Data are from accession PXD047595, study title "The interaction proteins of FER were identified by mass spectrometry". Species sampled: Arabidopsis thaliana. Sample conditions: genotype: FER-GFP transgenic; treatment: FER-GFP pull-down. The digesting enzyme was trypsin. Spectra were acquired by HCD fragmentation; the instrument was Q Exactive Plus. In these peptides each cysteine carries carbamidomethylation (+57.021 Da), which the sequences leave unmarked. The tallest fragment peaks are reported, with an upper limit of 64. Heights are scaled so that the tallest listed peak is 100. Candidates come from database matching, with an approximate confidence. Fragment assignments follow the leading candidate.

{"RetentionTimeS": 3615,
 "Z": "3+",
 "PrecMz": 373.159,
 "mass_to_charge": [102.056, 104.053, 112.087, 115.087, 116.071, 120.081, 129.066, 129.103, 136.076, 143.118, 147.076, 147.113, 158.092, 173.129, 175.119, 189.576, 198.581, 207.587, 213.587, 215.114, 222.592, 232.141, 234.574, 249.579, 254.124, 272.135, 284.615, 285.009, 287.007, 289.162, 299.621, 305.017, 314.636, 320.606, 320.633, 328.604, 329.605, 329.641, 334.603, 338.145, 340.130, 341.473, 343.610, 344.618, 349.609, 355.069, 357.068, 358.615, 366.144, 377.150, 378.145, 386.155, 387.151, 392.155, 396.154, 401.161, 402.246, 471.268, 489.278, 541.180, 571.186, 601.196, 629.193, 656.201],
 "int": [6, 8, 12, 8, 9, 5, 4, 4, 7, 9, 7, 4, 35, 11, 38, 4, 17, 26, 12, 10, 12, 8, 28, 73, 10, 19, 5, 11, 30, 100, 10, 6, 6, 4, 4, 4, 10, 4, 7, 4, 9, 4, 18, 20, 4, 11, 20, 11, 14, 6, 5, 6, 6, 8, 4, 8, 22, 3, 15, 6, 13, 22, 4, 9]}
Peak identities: 175.119 -> y1; 232.141 -> y2; 289.162 -> y3; 402.246 -> y4; 489.278 -> y5; 387.151 -> y7++; 629.193 -> b6; 158.092 -> y1-NH3; 215.114 -> y2-NH3; 272.135 -> y3-NH3; 471.268 -> y5-H2O; 378.145 -> y7-H2O++; 147.076 -> a2; 601.196 -> a6; 104.053 -> imm(M); 112.087 -> imm(R-NH3)
Match: SSGIDMSIGGR + a calcium ion in place of two protons (+37.947 Da) (site open), probable
Precursor neutral mass: 1116.455 Da